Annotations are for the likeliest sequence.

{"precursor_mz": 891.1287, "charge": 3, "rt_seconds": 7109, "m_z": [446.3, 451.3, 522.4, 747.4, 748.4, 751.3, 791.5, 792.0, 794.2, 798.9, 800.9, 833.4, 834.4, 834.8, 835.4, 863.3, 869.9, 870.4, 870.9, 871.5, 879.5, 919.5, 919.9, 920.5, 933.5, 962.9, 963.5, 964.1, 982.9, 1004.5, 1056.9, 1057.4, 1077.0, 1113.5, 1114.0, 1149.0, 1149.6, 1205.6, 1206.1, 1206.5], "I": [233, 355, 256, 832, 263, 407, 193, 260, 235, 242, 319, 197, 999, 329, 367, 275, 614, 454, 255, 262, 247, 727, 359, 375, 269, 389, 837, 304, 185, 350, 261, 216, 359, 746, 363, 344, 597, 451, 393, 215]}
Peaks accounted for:
- 446.3: y4
- 747.4: y7
- 748.4: y7 13C
- 798.9: b12 2+
- 834.4: y8
- 834.8: b13 2+
- 869.9: b14 2+
- 919.5: b15 2+
- 933.5: y9
- 962.9: b16 2+
- 1004.5: y10
- 1056.9: b18 2+
- 1113.5: b19 2+
- 1149.0: b20 2+
- 1205.6: b21 2+
Candidate: [TMTpro]-SFLEVNEEGSEAAAVSGMIAISR
Confidence in the match: 60%
Other contenders: none in contention

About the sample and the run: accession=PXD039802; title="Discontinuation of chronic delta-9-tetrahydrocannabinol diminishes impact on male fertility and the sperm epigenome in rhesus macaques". Organism(s): Macaca mulatta. Recorded for this sample: run type: fraction series; material: seminal fluid; mixed conditions: pre-THC, moderate THC, heavy THC and post-discontinuation samples plus pooled reference. Protease used: trypsin. What were the spectra measured on? Orbitrap Fusion. Fragment m/z values are accurate only to about 0.5.